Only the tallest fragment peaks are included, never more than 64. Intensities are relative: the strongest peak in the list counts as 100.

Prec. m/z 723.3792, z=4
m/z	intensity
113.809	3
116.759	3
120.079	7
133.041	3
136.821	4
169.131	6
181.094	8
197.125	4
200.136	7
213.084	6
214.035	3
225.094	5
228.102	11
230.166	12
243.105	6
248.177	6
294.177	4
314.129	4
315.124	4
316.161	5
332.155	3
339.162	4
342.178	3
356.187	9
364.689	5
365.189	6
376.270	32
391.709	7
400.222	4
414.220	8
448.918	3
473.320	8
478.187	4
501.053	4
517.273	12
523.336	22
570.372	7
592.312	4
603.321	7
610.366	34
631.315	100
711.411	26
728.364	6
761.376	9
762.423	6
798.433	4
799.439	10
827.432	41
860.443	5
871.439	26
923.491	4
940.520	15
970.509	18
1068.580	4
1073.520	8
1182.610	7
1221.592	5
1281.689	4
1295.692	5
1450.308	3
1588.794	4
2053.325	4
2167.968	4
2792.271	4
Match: (+229.16)-ASENPVLQNIQADPTIVC(+57.02)TSFK(+229.16)
Reliability: 0.99
Close rivals: none in contention
Modifications: a TMT 6/10/11-plex tag on the N-terminus, carbamidomethylation on C18 and a TMT 6/10/11-plex tag on K22
Precursor error: -15.0 ppm
Matched intensity: 70%
Bonds covered: 15 of 21
Protein match: Peptidylprolyl isomerase domain and WD repeat-containing protein 1 (Ppwd1, Q8CEC6)
Position in protein: 423-444
Neutral mass: 2889.488 Da
Matched peaks:
120.079  imm(F)
133.041  imm(C(cam))
169.131  internal PV-28
197.125  internal PV
213.084  internal DP
230.166  cleaved tag
243.105  internal QN
314.129  internal DPT
315.124  internal QAD
356.187  internal LQN
376.270  y1
517.273  b3
523.336  y2
603.321  a4
610.366  y3
631.315  b4
711.411  y4
728.364  b5
799.439  a6
827.432  b6
871.439  y5
923.491  b7-17
940.520  b7
970.509  y6
1068.580  b8
1182.610  b9
1281.689  y9
1295.692  b10

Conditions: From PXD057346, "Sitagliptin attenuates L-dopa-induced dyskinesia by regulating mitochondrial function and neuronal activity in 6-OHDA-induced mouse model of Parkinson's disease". In terms of species, the sample is from Mus musculus. Striatal proteins digested on S-Trap with trypsin/LysC, TMT 11-plex labelled, pooled, high-pH reversed-phase fractionated into 24 fractions; nanoLC on C18 with Orbitrap Exploris 240 plus FAIMS Pro (CV -45/-60), HCD MS/MS. The sample: run type: fraction series; material: striatum; mixed conditions: vehicle + L-dopa and sitagliptin + L-dopa; fraction: fraction 05. Proteolysis was carried out with trypsin. Fragmentation: HCD; instrument: Orbitrap Exploris 240.